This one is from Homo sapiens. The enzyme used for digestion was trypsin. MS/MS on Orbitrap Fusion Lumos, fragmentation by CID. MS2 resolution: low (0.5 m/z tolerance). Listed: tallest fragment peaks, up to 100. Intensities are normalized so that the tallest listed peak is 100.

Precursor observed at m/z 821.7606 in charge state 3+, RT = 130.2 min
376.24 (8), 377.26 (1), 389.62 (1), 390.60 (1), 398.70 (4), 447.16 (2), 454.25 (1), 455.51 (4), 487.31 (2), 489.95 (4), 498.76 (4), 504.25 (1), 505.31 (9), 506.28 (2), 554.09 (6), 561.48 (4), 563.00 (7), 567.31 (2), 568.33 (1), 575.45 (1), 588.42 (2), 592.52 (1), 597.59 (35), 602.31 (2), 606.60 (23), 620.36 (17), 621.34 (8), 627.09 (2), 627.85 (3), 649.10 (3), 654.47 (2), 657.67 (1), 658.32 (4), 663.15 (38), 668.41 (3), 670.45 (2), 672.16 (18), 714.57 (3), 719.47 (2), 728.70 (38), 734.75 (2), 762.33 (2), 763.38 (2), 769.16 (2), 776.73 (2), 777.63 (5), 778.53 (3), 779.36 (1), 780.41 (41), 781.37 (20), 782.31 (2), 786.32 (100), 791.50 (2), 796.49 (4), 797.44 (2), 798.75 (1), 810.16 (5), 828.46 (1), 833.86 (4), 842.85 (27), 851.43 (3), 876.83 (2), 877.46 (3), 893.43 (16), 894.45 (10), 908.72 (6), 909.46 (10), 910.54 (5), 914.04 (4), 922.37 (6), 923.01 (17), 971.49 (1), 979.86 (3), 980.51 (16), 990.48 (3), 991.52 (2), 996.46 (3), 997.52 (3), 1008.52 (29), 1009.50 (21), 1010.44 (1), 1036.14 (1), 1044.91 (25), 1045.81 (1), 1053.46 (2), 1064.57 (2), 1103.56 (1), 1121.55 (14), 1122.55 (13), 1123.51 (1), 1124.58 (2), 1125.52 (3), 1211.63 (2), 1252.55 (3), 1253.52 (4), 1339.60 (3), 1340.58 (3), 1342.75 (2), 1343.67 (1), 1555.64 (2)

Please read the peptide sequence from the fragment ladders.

Precursor: m/z 821.7606; charge: 3+; neutral mass: 2462.260 Da.

In the y series, reading runs from the C-terminus and begins at water plus a proton (19.018):
y1 376.24: +357.22 = K(+229.16)
y2 505.31: +129.07 = E
y3 620.36: +115.05 = D
y4 780.41: +160.05 = C(+57.02)
y5 893.43: +113.02 = L/I
y6 1008.52: +115.09 = D
y7 1121.55: +113.03 = L/I
y8 1252.55: +131.00 = M
y9 1339.60: +87.05 = S
End of the y ladder to MH+: 1123.67 = residues not identified by this step

b series (read from the N-terminus; start 1.007, a proton):
b? 567.31: +566.30 = residues not identified by this step
b? 668.41: +101.10 = T
b? 796.49: +128.08 = Q
b? 909.46: +112.97 = L/I
b? 1124.58: +215.12 = a gap (could be N + T, or Q + S, in either order)
b? 1211.63: +87.05 = S

Partial sequence: {566.30}TQL{215.12}SMLDLC[+57.0215]DEK[+229.1629]. L = Leu or Ile.

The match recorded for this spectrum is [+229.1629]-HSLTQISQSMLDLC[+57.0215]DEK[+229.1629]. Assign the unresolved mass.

566.30 = [+229.1629]-HSL (calculated 566.338)
215.12 = SQ (calculated 215.091)
The peptide's calculated mass is 2462.255 Da.

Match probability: 99%
Interpreted peaks: 376.24 = y1, 505.31 = y2, 620.36 = y3, 780.41 = y4, 893.43 = y5, 1008.52 = y6, 1121.55 = y7, 1252.55 = y8, 1339.60 = y9, 670.45 = y9^2, 567.31 = b3, 668.41 = b4, 796.49 = b5, 398.70 = b5^2, 909.46 = b6, 498.76 = b7^2, 1124.58 = b8, 563.00 = b8^2, 1211.63 = b9, 606.60 = b9^2, 672.16 = b10^2, 728.70 = b11^2, 786.32 = b12^2, 842.85 = b13^2, 922.37 = b14^2, 1044.91 = b16^2, 487.31 = y2-H2O, 762.33 = y4-H2O, 990.48 = y6-H2O, 597.59 = b9-H2O^2, 377.26 = y1 13C, 506.28 = y2 13C, 621.34 = y3 13C, 781.37 = y4 13C, 797.44 = b5 13C, 894.45 = y5 13C, 910.54 = b6 13C, 991.52 = y6-H2O 13C, 1009.50 = y6 13C